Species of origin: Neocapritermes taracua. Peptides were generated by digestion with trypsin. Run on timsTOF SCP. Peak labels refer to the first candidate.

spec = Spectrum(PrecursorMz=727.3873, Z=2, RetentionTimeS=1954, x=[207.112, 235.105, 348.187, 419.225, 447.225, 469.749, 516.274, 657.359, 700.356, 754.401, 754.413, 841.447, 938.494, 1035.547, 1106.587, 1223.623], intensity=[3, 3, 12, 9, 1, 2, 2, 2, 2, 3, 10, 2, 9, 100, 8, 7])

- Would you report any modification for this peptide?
  No, none.

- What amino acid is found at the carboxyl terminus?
  R, arginine.

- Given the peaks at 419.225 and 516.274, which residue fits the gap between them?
  The two peaks differ by 97.049; this matches proline (P), residue mass 97.053.

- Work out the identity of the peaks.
  207.112 a2, 235.105 b2, 348.187 b3, 419.225 b4, 447.225 y4, 469.749 y9²⁺, 516.274 b5, 657.359 y6, 700.356 b7, 754.413 y7, 841.447 y8, 938.494 y9, 1035.547 y10, 1106.587 y11

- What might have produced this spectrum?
  #1 SFIAPPSPPLSQGR (near certain, 99%)

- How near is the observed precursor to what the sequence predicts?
  The m/z should be 727.3935 in theory, so the error is -8.6 ppm.

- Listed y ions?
  y4, y6, y7, y8, y9, y10 and y11.

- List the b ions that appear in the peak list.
  b2, b3, b4, b5 and b7.